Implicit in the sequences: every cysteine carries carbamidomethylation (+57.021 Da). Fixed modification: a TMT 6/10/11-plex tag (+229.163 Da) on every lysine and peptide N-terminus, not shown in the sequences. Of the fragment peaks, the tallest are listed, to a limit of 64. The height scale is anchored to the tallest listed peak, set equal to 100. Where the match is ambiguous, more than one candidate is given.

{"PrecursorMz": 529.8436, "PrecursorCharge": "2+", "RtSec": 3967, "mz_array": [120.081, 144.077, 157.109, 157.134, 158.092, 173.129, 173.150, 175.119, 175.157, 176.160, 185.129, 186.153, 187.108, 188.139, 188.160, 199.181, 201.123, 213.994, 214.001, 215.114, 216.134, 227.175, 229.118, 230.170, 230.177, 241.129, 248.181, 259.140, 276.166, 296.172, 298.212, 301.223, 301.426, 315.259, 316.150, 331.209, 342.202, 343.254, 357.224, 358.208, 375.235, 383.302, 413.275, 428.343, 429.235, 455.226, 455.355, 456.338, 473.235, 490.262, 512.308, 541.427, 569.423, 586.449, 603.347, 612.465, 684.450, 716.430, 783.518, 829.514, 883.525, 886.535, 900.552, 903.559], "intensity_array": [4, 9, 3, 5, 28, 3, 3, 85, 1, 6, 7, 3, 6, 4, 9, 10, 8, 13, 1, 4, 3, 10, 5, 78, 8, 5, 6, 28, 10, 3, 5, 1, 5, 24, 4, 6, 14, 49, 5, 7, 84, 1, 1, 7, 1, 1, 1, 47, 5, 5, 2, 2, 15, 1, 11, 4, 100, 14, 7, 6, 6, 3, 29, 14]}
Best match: LIIDVTR [firm, 99%]
Modifications: only the fixed ones | Formula: C45[13C]4H88N11[15N]O13 | Precursor mass error: +2.7 ppm | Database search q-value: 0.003 | Protein match: Ras GTPase-activating-like protein IQGAP2 (Iqgap2, Q3UQ44) | Location: 1306-1312 | Taxon: Mus musculus | Measured neutral mass: 1057.673 Da | Residues whose order the peaks leave open: none
Peak labels:
m/z 157.11: y1-H2O
m/z 158.09: y1-NH3
m/z 173.13: internal-VT-CO
m/z 175.12: y1
m/z 199.18: internal-II-CO
m/z 201.12: internal-VT
m/z 227.18: internal-II
m/z 229.12: internal-ID
m/z 230.17: whole tag
m/z 259.14: y2-NH3
m/z 276.17: y2
m/z 315.26: a1
m/z 316.15: internal-DVT
m/z 342.20: internal-IID
m/z 343.25: b1
m/z 357.22: y3-H2O
m/z 358.21: y3-NH3
m/z 375.24: y3
m/z 428.34: a2
m/z 429.24: internal-IDVT
m/z 456.34: b2
m/z 473.24: y4-NH3
m/z 490.26: y4
m/z 541.43: a3
m/z 569.42: b3
m/z 603.35: y5
m/z 684.45: b4
m/z 716.43: y6
m/z 783.52: b5

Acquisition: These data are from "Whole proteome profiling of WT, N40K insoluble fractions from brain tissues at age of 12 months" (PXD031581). Species of origin: Mus musculus. Conditions of this sample: run type: fraction series; material: hippocampus; time: 12 months of age; extract: RIPA-insoluble fraction (8 M urea, 2% SDS); tmt mix: wild type and N40K transgenic; fraction: 25. The proteins underwent trypsin digestion. The peptide ions were fragmented by HCD; the mass spectrometer was Q Exactive HF.